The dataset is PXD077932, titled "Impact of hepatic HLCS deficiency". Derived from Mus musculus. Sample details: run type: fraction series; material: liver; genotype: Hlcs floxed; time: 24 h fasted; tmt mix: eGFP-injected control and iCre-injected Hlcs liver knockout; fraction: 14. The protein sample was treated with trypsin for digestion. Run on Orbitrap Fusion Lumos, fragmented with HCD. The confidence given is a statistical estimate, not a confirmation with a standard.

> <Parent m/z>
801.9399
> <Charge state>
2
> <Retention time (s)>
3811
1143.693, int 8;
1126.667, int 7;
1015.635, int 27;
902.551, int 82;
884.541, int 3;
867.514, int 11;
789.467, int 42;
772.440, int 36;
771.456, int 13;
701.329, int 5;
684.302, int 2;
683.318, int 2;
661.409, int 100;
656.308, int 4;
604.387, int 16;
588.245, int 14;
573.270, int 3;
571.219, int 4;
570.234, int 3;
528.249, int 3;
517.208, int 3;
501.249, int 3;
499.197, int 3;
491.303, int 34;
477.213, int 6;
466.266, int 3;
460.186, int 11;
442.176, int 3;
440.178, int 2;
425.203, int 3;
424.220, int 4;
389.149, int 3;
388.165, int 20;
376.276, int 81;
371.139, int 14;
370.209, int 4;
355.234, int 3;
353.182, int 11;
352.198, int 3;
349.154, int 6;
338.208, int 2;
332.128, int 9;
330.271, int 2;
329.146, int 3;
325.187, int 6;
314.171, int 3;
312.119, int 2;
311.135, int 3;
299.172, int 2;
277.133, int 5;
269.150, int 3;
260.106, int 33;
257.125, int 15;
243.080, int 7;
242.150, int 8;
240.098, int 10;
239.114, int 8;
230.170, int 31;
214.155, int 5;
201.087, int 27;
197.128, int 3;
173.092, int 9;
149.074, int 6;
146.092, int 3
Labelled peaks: 173.092: a2, 201.087: b2, 214.155: int(QI-28), 230.170: whole tag, 242.150: int(QI), 257.125: int(QQ), 260.106: int(MQ), 299.172: int(LQG), 332.128: b3, 355.234: int(QIL), 370.209: int(QQI), 371.139: int(EMQ-18), 376.276: y1, 388.165: int(MQQ), 389.149: int(EMQ), 442.176: b4-18, 460.186: b4, 491.303: y2, 501.249: int(MQQI), 517.208: int(EMQQ), 570.234: b5-18, 571.219: b5-17, 588.245: b5, 604.387: y3, 661.409: y4, 683.318: b6-18, 684.302: b6-17, 701.329: b6, 771.456: y5-18, 772.440: y5-17, 789.467: y5, 884.541: y6-18, 902.551: y6, 1015.635: y7, 1126.667: y8-17, 1143.693: y8
Likeliest peptide: AEMQQILQGLDK(+229.16)
Probability: 0.99
Formula: C66[13C]4H120N17[15N]O22S
Theoretical neutral mass: 1601.8650 Da
Matched intensity: 84%
Cleavages seen: 10 of 11
Protein: Argininosuccinate lyase (Asl, Q91YI0)
Position in protein: 58-69
Species: Mus musculus
Neutral mass: 1601.865 Da
Order taken from the database: A1-E2